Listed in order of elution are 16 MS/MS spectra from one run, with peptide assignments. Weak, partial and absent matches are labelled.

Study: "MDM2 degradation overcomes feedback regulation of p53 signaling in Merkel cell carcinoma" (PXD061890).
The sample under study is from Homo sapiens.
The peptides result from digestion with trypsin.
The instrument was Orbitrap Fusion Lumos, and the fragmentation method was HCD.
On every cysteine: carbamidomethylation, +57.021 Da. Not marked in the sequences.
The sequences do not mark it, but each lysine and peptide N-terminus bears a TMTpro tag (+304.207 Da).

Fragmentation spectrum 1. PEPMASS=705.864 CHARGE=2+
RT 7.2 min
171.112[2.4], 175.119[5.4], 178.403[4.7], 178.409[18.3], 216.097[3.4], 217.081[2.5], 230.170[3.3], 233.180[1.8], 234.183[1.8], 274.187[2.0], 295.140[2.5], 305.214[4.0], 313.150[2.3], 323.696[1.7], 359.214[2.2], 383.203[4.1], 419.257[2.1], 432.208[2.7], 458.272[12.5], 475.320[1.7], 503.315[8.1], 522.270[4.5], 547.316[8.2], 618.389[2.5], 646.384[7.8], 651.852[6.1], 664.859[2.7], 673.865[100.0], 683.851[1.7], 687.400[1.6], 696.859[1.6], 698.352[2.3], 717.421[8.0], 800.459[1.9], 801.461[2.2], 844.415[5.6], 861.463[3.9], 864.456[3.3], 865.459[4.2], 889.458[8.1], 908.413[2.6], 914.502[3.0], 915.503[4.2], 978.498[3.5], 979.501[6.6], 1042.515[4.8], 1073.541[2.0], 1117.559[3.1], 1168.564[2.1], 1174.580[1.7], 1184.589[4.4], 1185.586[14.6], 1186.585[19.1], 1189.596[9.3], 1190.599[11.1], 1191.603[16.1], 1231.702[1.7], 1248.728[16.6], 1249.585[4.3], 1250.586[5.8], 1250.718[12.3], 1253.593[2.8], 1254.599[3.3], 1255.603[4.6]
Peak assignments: 175.119 (y1+); 274.187 (y2+); 305.214 (whole tag); 458.272 (y4-CH4SO+); 475.320 (a2+); 503.315 (b2+); 522.270 (y4+); 673.865 (p-CH4SO++); 687.400 (b4+); 696.859 (p-H2O++); 844.415 (y8-CH4SO+); 861.463 (a6+); 889.458 (b6+); 908.413 (y8+); 1073.541 (b8-CH4SO+)
Top candidate: PTPSSDM[+15.9949]TVR [likely]

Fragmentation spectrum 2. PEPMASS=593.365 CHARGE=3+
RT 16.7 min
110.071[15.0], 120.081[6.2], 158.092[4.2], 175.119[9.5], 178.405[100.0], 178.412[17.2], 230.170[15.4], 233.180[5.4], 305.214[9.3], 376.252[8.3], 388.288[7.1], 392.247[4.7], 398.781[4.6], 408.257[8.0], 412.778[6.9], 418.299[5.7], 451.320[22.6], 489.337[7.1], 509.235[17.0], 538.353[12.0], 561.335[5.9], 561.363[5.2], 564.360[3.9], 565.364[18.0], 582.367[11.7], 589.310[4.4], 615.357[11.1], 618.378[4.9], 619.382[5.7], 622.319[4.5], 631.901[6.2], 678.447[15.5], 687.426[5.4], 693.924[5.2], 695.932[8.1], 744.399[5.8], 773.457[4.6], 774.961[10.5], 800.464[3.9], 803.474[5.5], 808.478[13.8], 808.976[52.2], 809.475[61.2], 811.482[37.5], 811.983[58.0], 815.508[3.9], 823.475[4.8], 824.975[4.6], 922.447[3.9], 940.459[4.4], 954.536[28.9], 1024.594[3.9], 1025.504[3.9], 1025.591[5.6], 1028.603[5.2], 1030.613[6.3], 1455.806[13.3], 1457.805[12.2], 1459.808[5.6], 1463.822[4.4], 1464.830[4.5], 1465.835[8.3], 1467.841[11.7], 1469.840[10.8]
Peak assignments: 158.092 (y1-NH3+); 175.119 (y1+); 305.214 (whole tag); 392.247 (b1+); 412.778 (b2++); 582.367 (b5++); 615.357 (y6+); 631.901 (b6++); 693.924 (y10++); 695.932 (b7++); 744.399 (y7+); 954.536 (y9+)
Top candidate: SKPIEVQVGGR [probable]
Mods: only the fixed ones | Calculated mass: 1777.0707 Da

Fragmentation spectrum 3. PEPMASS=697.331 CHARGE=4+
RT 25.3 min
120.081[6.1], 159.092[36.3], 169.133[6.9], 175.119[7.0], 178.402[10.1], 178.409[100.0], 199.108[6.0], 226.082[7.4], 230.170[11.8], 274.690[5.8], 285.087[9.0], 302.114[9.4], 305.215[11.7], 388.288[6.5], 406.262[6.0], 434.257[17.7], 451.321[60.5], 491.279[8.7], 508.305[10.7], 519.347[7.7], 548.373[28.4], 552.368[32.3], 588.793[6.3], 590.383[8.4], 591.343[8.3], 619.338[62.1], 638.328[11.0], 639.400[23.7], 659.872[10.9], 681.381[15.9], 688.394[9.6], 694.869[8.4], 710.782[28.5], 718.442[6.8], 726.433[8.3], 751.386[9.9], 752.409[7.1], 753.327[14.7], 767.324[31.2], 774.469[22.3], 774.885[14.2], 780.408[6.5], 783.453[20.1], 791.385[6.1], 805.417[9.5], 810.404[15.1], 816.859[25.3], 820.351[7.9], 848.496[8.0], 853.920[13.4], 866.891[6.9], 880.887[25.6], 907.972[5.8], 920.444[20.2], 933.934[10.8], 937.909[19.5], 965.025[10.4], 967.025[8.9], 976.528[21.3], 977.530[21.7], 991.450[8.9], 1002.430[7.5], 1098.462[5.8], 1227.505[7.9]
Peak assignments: 159.092 (imm(W)); 305.215 (whole tag); 406.262 (a1+); 434.257 (b1+); 451.321 (y1+); 491.279 (b2+); 552.368 (y2+); 588.793 (y8++); 591.343 (a3+); 619.338 (b3+); 638.328 (y9++); 639.400 (y3+); 694.869 (y10++); 726.433 (y4+); 774.885 (y11++); 783.453 (y5+); 805.417 (b4+); 810.404 (y12++); 853.920 (y13++); 920.444 (b5+); 933.934 (y14++); 991.450 (y15++)
Top candidate: EGQWDCSACLVQNEGSSTK, carrying a sodium ion in place of a proton (+21.982 Da) at an undetermined site [probable]

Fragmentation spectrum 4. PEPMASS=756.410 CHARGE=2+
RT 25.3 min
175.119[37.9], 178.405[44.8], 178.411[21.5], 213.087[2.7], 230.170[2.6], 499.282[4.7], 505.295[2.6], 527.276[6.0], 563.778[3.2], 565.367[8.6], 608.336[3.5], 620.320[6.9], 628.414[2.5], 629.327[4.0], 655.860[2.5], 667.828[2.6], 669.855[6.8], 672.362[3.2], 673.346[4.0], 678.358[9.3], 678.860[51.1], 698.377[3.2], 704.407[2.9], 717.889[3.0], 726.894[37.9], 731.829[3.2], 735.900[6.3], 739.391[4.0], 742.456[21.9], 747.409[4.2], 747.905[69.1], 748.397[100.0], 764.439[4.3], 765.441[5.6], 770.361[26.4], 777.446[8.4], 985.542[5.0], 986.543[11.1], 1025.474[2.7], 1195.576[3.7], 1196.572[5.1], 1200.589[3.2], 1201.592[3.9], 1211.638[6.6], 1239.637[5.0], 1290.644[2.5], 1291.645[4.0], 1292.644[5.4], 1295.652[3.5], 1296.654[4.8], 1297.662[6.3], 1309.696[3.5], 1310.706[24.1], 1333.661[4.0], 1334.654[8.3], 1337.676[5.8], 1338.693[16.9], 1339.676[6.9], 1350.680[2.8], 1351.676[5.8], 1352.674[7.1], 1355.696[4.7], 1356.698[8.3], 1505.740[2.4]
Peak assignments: 175.119 (y1+); 499.282 (a2+); 527.276 (b2+); 628.414 (y6+); 742.456 (y7+); 747.409 (p-H2O++); 770.361 (b5+); 985.542 (y10+)
Top candidate: AEAGDNLGALVR and a sodium ion in place of a proton (+21.982 Da), position not fixed by the fragments [unlikely]

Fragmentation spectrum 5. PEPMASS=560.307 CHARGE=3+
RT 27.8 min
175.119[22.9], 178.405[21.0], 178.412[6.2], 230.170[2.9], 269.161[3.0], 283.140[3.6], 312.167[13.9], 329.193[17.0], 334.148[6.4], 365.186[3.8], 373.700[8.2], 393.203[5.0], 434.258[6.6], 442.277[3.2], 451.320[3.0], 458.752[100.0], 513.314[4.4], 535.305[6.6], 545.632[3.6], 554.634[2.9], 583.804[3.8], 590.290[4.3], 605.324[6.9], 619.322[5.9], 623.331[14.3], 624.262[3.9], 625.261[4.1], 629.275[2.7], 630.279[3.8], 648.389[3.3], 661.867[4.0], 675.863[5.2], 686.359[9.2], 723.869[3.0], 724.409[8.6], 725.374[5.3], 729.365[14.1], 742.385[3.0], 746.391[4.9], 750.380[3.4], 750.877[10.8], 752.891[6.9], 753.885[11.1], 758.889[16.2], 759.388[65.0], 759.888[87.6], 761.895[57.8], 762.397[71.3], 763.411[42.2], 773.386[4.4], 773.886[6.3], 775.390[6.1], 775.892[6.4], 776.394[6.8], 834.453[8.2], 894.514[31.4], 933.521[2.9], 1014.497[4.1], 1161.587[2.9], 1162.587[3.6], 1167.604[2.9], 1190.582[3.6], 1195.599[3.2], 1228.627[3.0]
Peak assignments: -
Top candidate: no confident match

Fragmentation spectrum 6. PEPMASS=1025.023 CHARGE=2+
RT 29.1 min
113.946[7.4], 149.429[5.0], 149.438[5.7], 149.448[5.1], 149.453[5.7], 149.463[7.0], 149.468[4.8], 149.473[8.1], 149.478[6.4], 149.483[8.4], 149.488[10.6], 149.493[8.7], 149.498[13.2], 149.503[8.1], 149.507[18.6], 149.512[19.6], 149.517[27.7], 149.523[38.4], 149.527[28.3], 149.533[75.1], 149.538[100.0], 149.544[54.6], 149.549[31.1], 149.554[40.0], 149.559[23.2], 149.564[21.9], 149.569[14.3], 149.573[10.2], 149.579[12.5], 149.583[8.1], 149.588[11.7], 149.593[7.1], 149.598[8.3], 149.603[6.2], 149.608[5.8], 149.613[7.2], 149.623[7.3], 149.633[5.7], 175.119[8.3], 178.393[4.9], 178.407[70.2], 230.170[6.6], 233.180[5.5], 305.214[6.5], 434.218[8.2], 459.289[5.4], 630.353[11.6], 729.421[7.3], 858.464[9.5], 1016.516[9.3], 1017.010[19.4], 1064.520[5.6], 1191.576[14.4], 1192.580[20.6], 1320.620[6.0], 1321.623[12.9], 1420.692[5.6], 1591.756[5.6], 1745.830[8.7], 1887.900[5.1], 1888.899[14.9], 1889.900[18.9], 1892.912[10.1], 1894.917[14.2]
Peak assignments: 175.119 (y1+); 305.214 (whole tag); 434.218 (y3+); 459.289 (b2+); 630.353 (b4+); 729.421 (b5+); 858.464 (b6+); 1016.516 (p-NH3++); 1017.010 (p-NH3++ 13C); 1191.576 (y11+); 1192.580 (y11+ 13C); 1320.620 (y12+)
Top candidate: PGGNVEGATQSLAEQMR [probable]
Mods: only the fixed ones | Calculated mass: 2048.0281 Da

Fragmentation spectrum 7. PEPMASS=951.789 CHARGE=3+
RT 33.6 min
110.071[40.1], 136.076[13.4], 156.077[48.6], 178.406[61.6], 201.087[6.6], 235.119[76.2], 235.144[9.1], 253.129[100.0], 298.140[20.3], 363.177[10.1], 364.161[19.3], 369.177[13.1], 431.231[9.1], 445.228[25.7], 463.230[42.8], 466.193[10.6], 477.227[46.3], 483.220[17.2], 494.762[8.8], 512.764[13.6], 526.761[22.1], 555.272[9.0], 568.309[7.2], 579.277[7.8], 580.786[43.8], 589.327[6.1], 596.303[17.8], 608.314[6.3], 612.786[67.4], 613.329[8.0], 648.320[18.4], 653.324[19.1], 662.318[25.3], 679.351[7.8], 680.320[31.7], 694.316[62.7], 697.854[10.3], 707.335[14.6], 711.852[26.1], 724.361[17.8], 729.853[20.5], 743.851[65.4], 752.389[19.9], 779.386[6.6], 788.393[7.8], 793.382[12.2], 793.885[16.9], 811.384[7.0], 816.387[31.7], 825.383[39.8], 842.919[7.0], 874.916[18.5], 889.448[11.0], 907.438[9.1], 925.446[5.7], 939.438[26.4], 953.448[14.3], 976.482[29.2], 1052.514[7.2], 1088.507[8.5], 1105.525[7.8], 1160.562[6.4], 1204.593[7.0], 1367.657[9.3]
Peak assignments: 110.071 (imm(H)); 136.076 (imm(Y)); 156.077 (y1+); 201.087 (internal AE); 235.119 (y2-H2O+); 253.129 (y2+); 298.140 (internal EPA); 363.177 (y3-H2O+); 364.161 (y3-NH3+); 369.177 (internal PAEA); 477.227 (b5++); 483.220 (internal PAEAN); 526.761 (b6++); 555.272 (b7++); 589.327 (b3-CH4SO+); 596.303 (internal PAEANL); 608.314 (y5+); 612.786 (b8++); 653.324 (b3+); 662.318 (y6-NH3+); 679.351 (y6+); 694.316 (b9++); 743.851 (b10++); 752.389 (b4-CH4SO+); 788.393 (a4+); 816.387 (b4+); 825.383 (b11++); 874.916 (b12++); 889.448 (b5-CH4SO+); 925.446 (a5+); 939.438 (b13++); 953.448 (b5+); 976.482 (y9+); 1052.514 (b6+); 1088.507 (y10-NH3+); 1105.525 (y10+); 1160.562 (b8-CH4SO+); 1204.593 (y11+); 1367.657 (y12+)
Top candidate: NSM[+15.9949]YHVGDYVYVEPAEANLQPH [confident]
Mods: oxidation on M3 | Calculated mass: 2852.3400 Da

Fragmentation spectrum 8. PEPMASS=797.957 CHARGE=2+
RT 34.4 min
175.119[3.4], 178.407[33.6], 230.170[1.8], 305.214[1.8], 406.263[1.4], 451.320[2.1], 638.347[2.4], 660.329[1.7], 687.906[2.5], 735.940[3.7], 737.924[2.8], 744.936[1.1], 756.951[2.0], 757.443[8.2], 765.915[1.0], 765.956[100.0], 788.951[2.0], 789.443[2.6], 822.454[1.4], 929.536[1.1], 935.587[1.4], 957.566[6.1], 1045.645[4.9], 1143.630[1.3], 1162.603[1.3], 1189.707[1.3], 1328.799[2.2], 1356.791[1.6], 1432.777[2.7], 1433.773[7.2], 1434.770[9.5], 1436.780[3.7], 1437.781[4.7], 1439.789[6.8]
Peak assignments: 305.214 (whole tag); 451.320 (y1+); 660.329 (b3+); 788.951 (p-H2O++); 789.443 (p-NH3++); 935.587 (y6+); 1143.630 (y8+)
Top candidate: FADIGNTVK with a sodium ion in place of a proton (+21.982 Da); the site is not settled [possible] or WM[+15.9949]ALESILRR [unlikely]

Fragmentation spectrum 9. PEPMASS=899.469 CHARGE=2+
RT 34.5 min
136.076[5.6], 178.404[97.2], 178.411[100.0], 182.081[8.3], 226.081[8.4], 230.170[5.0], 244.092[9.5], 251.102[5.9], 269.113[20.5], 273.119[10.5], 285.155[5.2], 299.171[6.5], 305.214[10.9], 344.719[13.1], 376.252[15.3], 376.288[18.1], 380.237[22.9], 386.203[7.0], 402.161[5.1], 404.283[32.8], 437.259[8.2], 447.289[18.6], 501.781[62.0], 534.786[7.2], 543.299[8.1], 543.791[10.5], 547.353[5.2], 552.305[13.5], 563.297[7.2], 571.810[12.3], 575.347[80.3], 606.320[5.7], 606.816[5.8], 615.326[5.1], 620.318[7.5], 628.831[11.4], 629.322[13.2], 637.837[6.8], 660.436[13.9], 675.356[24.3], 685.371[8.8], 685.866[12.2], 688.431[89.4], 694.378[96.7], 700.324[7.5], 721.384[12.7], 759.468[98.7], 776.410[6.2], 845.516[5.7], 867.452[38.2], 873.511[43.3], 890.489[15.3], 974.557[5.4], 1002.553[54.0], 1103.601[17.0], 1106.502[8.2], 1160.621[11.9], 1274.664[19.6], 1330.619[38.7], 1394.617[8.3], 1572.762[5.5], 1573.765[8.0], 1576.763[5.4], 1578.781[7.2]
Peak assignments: 136.076 (imm(Y)); 182.081 (y1+); 251.102 (y2-H2O+); 269.113 (y2+); 273.119 (internal TGN); 285.155 (internal GNL); 299.171 (internal IAN); 305.214 (whole tag); 376.252 (b1+); 386.203 (internal TGNL); 402.161 (internal NETG); 447.289 (b2+); 547.353 (a3+); 575.347 (b3+); 660.436 (a4+); 688.431 (b4+); 759.468 (b5+); 845.516 (a6+); 873.511 (b6+); 974.557 (a7+); 1002.553 (b7+); 1103.601 (b8+); 1160.621 (b9+); 1274.664 (b10+)
Top candidate: AAQIANETGNLAASY [confident]
Mods: only the fixed ones | Calculated mass: 1796.9229 Da

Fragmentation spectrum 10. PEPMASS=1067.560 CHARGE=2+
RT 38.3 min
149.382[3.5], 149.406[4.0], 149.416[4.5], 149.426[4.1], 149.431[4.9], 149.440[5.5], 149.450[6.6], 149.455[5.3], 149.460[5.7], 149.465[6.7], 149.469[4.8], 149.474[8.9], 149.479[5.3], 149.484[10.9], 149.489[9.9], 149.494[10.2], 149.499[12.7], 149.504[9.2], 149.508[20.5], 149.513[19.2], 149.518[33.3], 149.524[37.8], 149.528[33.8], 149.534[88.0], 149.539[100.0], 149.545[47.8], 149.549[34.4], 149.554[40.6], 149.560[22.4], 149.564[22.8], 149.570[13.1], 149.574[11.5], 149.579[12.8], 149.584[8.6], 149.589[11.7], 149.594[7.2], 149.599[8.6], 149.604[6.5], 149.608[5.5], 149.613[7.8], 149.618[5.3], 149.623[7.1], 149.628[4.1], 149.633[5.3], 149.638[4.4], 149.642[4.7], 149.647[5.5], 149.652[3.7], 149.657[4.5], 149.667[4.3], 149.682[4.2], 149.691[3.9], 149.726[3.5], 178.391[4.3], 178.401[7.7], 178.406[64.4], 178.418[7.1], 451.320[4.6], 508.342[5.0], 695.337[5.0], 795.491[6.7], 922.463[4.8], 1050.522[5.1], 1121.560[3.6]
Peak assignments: 451.320 (y1+); 508.342 (y2+); 695.337 (b3+); 795.491 (y5+); 922.463 (b5+); 1050.522 (b6+); 1121.560 (b7+)
Top candidate: CTELNQAW[+31.9898]SSLGK [possible]

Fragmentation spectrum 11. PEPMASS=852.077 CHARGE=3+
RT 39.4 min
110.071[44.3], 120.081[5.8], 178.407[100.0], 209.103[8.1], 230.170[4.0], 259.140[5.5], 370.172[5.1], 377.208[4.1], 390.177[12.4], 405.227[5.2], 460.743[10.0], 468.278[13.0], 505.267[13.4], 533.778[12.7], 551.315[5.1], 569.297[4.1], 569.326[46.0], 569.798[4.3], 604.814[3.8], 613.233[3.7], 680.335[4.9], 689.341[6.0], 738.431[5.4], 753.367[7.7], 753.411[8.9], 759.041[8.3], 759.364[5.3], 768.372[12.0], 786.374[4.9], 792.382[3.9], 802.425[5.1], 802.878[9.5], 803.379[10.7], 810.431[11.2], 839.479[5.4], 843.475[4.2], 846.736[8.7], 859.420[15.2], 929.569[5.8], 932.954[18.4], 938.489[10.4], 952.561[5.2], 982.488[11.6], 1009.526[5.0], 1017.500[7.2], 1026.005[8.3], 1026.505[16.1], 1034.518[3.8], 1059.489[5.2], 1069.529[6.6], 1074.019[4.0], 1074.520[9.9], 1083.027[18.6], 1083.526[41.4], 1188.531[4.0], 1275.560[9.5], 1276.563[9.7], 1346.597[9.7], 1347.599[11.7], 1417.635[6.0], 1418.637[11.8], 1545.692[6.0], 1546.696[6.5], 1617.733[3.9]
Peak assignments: -
Top candidate: unassigned

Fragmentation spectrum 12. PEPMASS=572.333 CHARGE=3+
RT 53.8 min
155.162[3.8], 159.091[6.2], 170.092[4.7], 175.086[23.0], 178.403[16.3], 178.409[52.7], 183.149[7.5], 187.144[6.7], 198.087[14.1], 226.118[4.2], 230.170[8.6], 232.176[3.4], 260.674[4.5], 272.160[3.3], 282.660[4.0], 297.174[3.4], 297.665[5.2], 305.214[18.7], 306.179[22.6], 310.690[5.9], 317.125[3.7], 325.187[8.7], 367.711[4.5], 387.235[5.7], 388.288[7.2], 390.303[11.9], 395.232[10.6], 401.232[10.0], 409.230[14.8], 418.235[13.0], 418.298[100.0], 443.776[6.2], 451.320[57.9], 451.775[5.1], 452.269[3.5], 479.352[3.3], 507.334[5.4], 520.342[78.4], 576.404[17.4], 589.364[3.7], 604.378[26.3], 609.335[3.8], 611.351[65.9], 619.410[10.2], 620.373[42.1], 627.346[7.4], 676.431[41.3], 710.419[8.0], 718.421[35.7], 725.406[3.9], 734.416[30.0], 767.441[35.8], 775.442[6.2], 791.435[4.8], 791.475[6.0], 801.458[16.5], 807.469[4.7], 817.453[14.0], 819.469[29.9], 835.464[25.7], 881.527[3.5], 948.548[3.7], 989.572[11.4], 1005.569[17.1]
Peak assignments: 159.091 (imm(W)); 272.160 (internal TLG); 297.665 (y2-NH3++); 305.214 (whole tag); 306.179 (y2++); 317.125 (internal W[+15.9949]N); 390.303 (a1+); 418.298 (b1+); 451.320 (y1+); 611.351 (y2+); 620.373 (b2+); 710.419 (y3+); 734.416 (b3+); 767.441 (y4+); 807.469 (a4+); 817.453 (b4-H2O+); 835.464 (b4+); 948.548 (b5+); 1005.569 (b6+)
Top candidate: LW[+15.9949]NTLGVCK [likely]

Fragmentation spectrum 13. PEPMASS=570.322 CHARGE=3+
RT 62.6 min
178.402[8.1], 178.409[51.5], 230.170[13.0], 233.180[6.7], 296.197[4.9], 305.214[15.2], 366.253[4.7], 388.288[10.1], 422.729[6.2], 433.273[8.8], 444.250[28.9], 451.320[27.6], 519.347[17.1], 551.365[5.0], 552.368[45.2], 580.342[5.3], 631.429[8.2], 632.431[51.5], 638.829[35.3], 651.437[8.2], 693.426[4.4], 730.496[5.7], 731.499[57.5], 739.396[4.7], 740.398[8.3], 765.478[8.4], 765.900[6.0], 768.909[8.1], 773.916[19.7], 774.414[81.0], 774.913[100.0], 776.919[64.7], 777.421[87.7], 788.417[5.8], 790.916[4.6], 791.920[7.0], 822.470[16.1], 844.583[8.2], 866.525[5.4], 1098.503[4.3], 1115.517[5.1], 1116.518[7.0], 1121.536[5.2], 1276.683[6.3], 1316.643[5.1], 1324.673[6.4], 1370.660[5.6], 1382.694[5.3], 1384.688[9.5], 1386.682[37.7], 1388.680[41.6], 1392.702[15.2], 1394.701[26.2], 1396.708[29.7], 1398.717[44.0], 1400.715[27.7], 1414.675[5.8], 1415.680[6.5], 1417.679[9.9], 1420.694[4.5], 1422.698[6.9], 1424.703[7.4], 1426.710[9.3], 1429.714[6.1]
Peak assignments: 305.214 (whole tag); 433.273 (b1+); 444.250 (y4++); 451.320 (y1+); 580.342 (b2+); 693.426 (b3+); 788.417 (y3+); 822.470 (b4+); 1276.683 (y7+)
Top candidate: QFLEVWEK plus a sodium ion in place of a proton (+21.982 Da), site not determined [possible]

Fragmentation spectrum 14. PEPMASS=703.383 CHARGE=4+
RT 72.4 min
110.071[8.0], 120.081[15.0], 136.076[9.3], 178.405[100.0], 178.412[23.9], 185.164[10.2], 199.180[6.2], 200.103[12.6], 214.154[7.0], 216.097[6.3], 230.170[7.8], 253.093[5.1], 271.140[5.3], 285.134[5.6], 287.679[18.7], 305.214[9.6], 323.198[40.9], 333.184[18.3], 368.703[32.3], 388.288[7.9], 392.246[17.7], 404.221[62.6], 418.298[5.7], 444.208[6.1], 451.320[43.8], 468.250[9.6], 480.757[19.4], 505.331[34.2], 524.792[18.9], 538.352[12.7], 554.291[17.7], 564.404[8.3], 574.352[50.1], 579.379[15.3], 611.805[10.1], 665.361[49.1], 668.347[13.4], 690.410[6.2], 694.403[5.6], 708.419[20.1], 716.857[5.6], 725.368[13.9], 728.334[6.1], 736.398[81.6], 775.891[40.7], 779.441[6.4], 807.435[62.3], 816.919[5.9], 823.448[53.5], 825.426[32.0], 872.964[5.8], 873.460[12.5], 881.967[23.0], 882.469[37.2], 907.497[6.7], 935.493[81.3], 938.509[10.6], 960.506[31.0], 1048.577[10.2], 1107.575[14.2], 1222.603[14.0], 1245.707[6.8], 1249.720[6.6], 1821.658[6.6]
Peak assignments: 110.071 (imm(H)); 120.081 (imm(F)); 200.103 (internal AQ); 216.097 (internal TN); 253.093 (internal HD); 271.140 (internal AAQ); 285.134 (internal FH); 305.214 (whole tag); 392.246 (b1+); 444.208 (internal TNLD); 451.320 (y1+); 480.757 (y5++); 505.331 (b2+); 554.291 (y6++); 579.379 (y2+); 611.805 (y7++); 665.361 (b3+); 668.347 (y8++); 690.410 (y3-H2O+); 708.419 (y3+); 716.857 (y9-NH3++); 725.368 (y9++); 736.398 (b4+); 775.891 (y10++); 779.441 (a5+); 807.435 (b5+); 816.919 (y11-NH3++); 823.448 (y4+); 825.426 (y11++); 872.964 (y12-H2O++); 873.460 (y12-NH3++); 881.967 (y12++); 882.469 (y12++ 13C); 907.497 (a6+); 935.493 (b6+); 938.509 (y13++); 960.506 (y5+); 1048.577 (b7+); 1107.575 (y6+); 1222.603 (y7+)
Top candidate: SICAAQILVTNLDFHDEQK [confident]
Mods: only the fixed ones | Calculated mass: 2809.4930 Da

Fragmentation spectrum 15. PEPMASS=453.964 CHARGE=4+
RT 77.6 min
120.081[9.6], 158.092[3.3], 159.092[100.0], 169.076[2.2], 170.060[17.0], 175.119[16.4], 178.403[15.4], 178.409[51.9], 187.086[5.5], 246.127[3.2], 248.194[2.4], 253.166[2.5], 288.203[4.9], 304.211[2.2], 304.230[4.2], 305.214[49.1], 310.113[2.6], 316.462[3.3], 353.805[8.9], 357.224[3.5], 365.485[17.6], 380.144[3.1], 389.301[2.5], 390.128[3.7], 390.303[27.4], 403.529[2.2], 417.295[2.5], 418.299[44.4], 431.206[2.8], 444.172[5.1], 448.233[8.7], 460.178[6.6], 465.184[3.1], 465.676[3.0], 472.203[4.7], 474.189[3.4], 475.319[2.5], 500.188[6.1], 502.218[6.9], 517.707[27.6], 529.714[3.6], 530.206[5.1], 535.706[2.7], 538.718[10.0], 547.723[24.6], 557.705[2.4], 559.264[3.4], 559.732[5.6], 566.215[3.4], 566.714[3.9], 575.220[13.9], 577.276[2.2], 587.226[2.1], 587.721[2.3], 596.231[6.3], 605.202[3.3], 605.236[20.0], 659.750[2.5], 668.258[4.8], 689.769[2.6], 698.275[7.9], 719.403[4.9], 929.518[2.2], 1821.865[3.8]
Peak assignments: 120.081 (imm(F)); 158.092 (y1-NH3+); 159.092 (imm(W)); 175.119 (y1+); 288.203 (y2+); 305.214 (whole tag); 390.303 (a1+); 418.299 (b1+); 431.206 (y3-NH3+); 448.233 (y3+); 465.184 (y7-H2O++); 465.676 (y7-NH3++); 474.189 (y7++); 538.718 (y8-H2O++); 547.723 (y8++); 596.231 (y9-H2O++); 605.236 (y9++); 689.769 (y10-NH3++); 698.275 (y10++); 719.403 (b3+)
Top candidate: LWDFQGFECIR + a calcium ion in place of two protons (+37.947 Da) (site open) [probable]

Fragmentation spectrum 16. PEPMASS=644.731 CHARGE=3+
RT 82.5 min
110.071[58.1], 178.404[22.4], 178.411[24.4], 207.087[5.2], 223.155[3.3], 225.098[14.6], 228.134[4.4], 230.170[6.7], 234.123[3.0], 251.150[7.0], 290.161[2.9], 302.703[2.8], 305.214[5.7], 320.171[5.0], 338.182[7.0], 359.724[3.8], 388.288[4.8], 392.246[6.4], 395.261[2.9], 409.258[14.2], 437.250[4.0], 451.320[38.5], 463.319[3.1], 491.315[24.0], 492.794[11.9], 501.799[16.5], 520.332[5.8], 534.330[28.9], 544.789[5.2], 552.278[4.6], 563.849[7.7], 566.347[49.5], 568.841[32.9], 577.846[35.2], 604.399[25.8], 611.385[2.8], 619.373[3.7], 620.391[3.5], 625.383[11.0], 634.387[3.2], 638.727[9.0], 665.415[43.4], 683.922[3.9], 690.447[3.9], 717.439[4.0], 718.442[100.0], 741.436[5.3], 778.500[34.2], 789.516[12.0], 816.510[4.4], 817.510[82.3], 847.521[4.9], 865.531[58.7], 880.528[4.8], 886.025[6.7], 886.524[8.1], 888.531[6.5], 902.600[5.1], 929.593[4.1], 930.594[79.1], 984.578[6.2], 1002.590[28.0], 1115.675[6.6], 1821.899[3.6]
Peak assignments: 110.071 (imm(H)); 207.087 (internal HS-H2O); 223.155 (internal LH-CO); 225.098 (internal HS); 228.134 (internal LN); 251.150 (internal LH); 305.214 (whole tag); 320.171 (internal LHS-H2O); 338.182 (internal LHS); 392.246 (b1+); 437.250 (internal VLHS); 451.320 (y1+); 463.319 (a2+); 491.315 (b2+); 492.794 (y6-H2O++); 501.799 (y6++); 534.330 (b7++); 566.347 (y2+); 568.841 (b8-H2O++); 577.846 (b8++); 604.399 (b3+); 625.383 (b9-H2O++); 634.387 (b9++); 638.727 (p-H2O+++); 665.415 (y3+); 683.922 (b10++); 690.447 (a4+); 718.442 (b4+); 741.436 (b11++); 778.500 (y4+); 789.516 (a5+); 817.510 (b5+); 847.521 (y5-H2O+); 865.531 (y5+); 902.600 (a6+); 930.594 (b6+); 984.578 (y6-H2O+); 1002.590 (y6+); 1115.675 (y7+)
Top candidate: SVLNVLHSLVDK [confident]
Mods: only the fixed ones | Calculated mass: 1931.1701 Da